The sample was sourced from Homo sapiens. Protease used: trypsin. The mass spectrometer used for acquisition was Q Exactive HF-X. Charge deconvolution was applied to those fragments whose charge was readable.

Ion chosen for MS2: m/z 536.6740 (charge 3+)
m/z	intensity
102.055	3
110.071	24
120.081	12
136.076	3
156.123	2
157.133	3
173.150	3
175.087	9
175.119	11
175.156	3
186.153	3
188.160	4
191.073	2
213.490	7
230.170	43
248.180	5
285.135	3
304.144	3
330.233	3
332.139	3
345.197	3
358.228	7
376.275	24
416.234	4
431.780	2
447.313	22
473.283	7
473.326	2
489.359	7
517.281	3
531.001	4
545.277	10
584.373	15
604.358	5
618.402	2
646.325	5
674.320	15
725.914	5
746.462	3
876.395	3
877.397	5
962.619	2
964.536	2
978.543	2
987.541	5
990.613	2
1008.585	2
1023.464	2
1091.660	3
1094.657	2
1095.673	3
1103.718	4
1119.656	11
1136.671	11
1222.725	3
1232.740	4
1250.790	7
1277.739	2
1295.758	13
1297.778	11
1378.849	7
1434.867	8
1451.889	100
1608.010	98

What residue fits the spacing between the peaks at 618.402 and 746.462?
With a residue mass of 128.059, glutamine (Q) matches the gap of 128.060.

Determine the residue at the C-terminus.
It is lysine (K).

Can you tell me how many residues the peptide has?
It has 7 residues.

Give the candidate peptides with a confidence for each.
(+229.16)-QFK(+229.16)QELK(+229.16), almost certain

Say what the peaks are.
102.055: immonium E, 120.081: immonium F, 230.170: cleaved tag, 330.233: a1+, 358.228: b1+, 376.275: y1+, 431.780: b3++, 489.359: y2+, 531.001: p-NH3+++, 618.402: y3+, 746.462: y4+, 962.619: a4+, 990.613: b4+, 1091.660: a5+, 1103.718: y5+, 1119.656: b5+, 1232.740: b6+, 1250.790: y6+, 1608.010: p+

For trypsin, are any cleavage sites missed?
missed=1; after K3.

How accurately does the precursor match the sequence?
Calculation gives m/z 536.6744, hence an error of -0.8 ppm.